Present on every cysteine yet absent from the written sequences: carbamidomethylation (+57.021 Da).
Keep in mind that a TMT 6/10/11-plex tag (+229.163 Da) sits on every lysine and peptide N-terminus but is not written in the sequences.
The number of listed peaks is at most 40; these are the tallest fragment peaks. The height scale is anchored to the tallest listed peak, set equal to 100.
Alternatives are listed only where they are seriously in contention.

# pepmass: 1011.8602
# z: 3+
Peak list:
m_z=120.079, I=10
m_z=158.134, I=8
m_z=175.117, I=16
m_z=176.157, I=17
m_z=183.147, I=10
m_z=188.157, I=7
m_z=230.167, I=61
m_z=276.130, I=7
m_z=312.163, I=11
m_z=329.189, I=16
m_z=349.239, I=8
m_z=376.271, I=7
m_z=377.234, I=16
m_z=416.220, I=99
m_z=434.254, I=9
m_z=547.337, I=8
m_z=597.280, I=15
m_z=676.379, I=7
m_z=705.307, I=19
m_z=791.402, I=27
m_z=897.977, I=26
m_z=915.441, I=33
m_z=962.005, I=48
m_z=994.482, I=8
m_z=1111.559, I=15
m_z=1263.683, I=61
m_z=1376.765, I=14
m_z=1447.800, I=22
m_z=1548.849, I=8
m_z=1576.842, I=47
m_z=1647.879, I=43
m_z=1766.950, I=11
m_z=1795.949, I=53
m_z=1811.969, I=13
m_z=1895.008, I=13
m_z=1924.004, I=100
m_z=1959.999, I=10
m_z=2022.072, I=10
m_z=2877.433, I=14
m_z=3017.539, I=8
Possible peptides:
1. FGIEDKDLAEAFQVPPISSDSPGR | firm, 99%
Modifications: only the fixed ones | Chemical formula: C130[13C]8H215N31[15N]2O43 | Error: -9.0 ppm | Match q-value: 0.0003 | From protein: 1-phosphatidylinositol-5-phosphate 4-kinase (NEMVEDRAFT_v1g237340, A7SKP4) | Residues: 98-121 | Taxon: Nematostella vectensis | Measured neutral mass: 3032.559 Da | Residues whose order the peaks leave open: K6-D7, P16-I17, S18-D20, P22-G23
Annotation: y(1) (175.117), y(3) (329.189), y(4) (416.220), y(7) (705.307), y(9) (915.441), y(11) (1111.559), b(1) (377.234), b(2) (434.254), b(3) (547.337), b(4) (676.379), b(5) (791.402), b(7) (1263.683), b(8) (1376.765), b(9) (1447.800), b(10) (1576.842), b(11) (1647.879), b(12)^2+ (897.977), b(13)^2+ (962.005), b(14) (2022.072), y(3)-NH3 (312.163), y(10)-H2O (994.482), a(1) (349.239), a(10) (1548.849), internal FQ (276.130), internal PPISSD (597.280), Imm-F (120.079), whole tag (230.167)

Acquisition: Species: Nematostella vectensis. Recorded for this sample: material: decellularized mesoglea (extracellular matrix). Proteins were cut into peptides with trypsin. Acquisition was done on Q Exactive.